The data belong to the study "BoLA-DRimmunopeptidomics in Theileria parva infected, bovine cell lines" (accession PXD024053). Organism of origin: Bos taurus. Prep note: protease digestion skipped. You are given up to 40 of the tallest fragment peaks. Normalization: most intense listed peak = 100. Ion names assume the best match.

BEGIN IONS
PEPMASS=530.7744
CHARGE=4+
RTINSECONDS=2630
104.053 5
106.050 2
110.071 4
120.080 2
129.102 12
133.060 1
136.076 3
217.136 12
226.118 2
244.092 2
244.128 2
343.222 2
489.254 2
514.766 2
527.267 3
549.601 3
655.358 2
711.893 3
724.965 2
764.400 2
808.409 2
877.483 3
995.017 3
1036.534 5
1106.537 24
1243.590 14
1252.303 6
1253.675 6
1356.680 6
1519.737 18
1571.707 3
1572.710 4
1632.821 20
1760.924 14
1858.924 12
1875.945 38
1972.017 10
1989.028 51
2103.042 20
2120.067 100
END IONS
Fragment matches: y1 +N 133.060; y8 1106.537; y9 +H 1243.590; y10 +I 1356.680; y11 +Y 1519.737; y12 +I 1632.821; y13 +K 1760.924; y14 +D 1875.945; y15 +L 1989.028; y15++ 995.017; b6 764.400; b7 +I 877.483; y2-H2O 244.092; y12-NH3++ 808.409; y14-NH3 1858.924; y15-NH3 1972.017; a2 217.136; precursor 2120.067; int. DK 244.128; Imm-M 104.053; Imm-H 110.071; Imm-Y 136.076
Potential peptides:
1) MLDKIYIHPRYNWKEN, probability 0.99
PTMs: none; Monoisotopic mass: 2119.0673 Da; Share of listed intensity explained: 81%; From protein: Prothrombin (F2, P00735); Residues: 446-461; Neutral mass: 2119.068 Da